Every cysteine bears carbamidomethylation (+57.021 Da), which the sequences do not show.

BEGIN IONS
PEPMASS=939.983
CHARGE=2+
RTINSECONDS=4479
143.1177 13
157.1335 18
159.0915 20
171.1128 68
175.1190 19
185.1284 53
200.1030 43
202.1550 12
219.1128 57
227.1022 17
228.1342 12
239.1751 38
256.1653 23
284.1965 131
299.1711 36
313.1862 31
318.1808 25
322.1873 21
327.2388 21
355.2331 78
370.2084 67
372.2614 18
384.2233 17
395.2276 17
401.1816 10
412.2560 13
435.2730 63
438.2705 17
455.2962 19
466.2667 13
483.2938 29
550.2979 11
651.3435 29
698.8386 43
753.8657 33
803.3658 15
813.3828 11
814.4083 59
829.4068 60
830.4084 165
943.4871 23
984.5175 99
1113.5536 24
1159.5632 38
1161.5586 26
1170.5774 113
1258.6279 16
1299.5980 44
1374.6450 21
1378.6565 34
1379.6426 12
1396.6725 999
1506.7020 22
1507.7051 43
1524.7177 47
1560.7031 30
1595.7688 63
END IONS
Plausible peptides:
1. VAIAQPEGEGLYTDIFR (prob. 99%)
Calculated monoisotopic mass: 1877.9523 Da; Matched intensity: 74%; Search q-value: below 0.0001; Neutral mass: 1877.951 Da
What each peak is: 143.12 a2; 157.13 internal AI-CO; 171.11 b2; 175.12 y1; 185.13 internal AI; 200.10 internal AQ; 227.10 internal PE; 256.17 internal AIA; 284.20 b3; 313.19 internal IAQ; 322.19 y2; 327.24 a4; 355.23 b4; 384.22 internal AIAQ; 435.27 y3; 455.30 a5; 466.27 b5-NH3; 483.29 b5; 550.30 y4; 651.34 y5; 698.84 y12++; 753.87 y13-H2O++; 814.41 y6; 984.52 y8; 1113.55 y9; 1170.58 y10; 1378.66 y12-H2O; 1379.64 y12-NH3; 1396.67 y12; 1507.71 y13-NH3; 1524.72 y13; 1595.77 y14

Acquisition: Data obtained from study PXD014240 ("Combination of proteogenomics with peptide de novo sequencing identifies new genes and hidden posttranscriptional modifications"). The sample was taken from Sordaria macrospora. Conditions of this sample: strain: R19027 (wild type); genotype: wild type; genome: PRJNA391581; material: mycelium; time: 7 days; medium: BMM liquid medium; method: trypsin digestion, pH 8. Digestion of the proteins employed trypsin.